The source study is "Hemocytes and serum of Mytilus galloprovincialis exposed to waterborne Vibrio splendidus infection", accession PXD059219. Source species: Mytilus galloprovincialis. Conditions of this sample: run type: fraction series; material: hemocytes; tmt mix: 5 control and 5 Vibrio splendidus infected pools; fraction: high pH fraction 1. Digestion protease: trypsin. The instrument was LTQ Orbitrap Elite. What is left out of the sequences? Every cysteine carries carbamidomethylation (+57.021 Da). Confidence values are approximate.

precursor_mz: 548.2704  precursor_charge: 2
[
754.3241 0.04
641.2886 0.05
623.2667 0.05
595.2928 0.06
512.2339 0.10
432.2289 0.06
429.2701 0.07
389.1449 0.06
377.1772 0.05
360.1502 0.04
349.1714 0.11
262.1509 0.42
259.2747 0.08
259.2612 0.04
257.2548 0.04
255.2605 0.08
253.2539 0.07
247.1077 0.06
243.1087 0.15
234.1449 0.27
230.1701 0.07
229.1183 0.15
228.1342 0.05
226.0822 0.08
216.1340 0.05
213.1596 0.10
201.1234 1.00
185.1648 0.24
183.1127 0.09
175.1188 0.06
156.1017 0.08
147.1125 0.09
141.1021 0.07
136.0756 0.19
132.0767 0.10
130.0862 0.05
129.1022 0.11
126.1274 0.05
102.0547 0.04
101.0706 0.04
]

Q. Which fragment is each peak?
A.
147.11 y1 +K
234.14 y2 +S
349.17 y3 +D
512.23 y4 +Y
229.12 b2 +DL
129.10 y1-H2O
130.09 y1-NH3
216.13 y2-H2O
623.27 y5-NH3
201.12 a2
228.13 int IN
243.11 int NQ
101.07 imm(Q)
136.08 imm(Y)

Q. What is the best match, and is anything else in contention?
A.
1) DLINQYDSK: 99%